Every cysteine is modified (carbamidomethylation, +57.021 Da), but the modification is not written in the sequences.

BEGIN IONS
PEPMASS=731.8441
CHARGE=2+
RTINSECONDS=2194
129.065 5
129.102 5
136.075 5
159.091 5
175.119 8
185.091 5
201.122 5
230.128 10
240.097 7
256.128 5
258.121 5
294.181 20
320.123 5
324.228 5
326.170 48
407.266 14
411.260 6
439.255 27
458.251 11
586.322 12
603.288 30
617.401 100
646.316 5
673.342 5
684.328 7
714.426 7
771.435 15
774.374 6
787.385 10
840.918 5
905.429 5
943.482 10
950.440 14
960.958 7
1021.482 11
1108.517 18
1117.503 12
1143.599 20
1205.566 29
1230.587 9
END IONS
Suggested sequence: WAPSAYNSQPWR
Confidence: 99%
Other contenders: n/a
Modified residues: none
Formula: C68H91N19O18
Mass error: -3.6 ppm
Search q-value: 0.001
Neutral mass: 1461.674 Da
Order not shown by the fragments: W1-A2, S8-Q9, P10-W11
Interpreted peaks:
* 136.075 = immonium Y
* 159.091 = immonium W
* 175.119 = y1
* 230.128 = a2
* 256.128 = int(APS)
* 258.121 = b2
* 458.251 = y3
* 603.288 = y10 2+
* 673.342 = y5
* 787.385 = y6
* 950.440 = y7
* 1021.482 = y8
* 1108.517 = y9
* 1205.566 = y10

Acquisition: Proteins were cut into peptides with trypsin. The fragmentation method was HCD, and the measurements were made on LTQ Orbitrap Elite.